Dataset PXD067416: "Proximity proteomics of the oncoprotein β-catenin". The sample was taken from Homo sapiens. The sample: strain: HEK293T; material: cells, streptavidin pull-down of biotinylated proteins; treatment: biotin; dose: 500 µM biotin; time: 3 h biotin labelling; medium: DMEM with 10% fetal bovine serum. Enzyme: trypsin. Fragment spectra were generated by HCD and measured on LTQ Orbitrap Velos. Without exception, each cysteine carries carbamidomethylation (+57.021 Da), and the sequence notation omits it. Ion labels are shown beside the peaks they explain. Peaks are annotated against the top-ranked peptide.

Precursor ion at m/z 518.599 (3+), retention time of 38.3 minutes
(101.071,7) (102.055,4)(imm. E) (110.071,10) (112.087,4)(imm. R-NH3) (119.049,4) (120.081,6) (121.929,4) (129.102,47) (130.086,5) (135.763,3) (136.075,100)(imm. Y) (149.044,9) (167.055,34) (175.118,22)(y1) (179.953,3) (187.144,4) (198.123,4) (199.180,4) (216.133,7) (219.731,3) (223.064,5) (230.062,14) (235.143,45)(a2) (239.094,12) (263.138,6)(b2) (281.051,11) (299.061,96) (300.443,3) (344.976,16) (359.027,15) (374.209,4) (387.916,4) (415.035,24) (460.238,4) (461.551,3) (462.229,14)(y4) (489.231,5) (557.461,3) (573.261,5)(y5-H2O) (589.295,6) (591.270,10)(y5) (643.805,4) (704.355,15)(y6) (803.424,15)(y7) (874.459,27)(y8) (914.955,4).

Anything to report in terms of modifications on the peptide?
No, none to report.

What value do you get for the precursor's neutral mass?
1552.775 Da [(m/z − 1.00728) × 3].

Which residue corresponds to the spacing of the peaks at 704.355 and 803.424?
gap=99.069; residue=valine (V); residue mass=99.068

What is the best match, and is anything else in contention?
YVDSSKAVIETADR (99%)

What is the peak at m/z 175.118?
That peak, m/z 175.118, is y1: the last residue (R), charge 1+.

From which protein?
Peptidyl-prolyl cis-trans isomerase D (PPID, Q08752), residues 252 to 265.

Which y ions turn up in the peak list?
y1, y4, y5, y6, y7 and y8.